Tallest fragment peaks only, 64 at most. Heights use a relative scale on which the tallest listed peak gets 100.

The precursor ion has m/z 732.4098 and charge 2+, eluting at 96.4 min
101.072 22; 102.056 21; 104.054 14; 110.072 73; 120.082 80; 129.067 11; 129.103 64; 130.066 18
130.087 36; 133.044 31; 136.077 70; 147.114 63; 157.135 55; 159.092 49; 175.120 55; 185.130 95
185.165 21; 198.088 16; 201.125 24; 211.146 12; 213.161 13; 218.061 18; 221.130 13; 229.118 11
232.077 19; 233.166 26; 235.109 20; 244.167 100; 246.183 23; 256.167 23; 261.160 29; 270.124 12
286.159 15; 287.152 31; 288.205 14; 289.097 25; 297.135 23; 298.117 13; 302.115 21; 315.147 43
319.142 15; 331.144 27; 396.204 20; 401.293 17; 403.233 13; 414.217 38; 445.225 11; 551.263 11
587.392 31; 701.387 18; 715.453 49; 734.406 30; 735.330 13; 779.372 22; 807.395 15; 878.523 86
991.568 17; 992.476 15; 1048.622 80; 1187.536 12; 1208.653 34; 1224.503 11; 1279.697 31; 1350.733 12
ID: IAAC[Carbamidomethyl]GLYQSVIIR (99%)
Calculated mass: 1462.7966 Da | Share of listed intensity explained: 39% | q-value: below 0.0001 | Taxon: Candida albicans | Residues whose order the peaks leave open: G5-L6, S9-V10
Peaks accounted for: 101.072 immonium Q | 133.044 immonium C(cam) | 136.077 immonium Y | 157.135 a2 | 175.120 y1 | 185.130 b2 | 256.167 b3 | 288.205 y2 | 289.097 int AC[Carbamidomethyl]G | 331.144 int C[Carbamidomethyl]GL | 401.293 y3 | 587.392 y5 | 715.453 y6 | 878.523 y7 | 1048.622 y9 | 1208.653 y10 | 1279.697 y11 | 1350.733 y12

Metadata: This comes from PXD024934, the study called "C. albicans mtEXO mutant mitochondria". Source species: Candida albicans. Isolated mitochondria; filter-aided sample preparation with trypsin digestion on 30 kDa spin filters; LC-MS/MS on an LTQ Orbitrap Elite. Recorded for this sample: material: isolated mitochondria; extract: FASP trypsin digest. The peptides come from proteins digested with trypsin. Acquisition: HCD on LTQ Orbitrap Elite.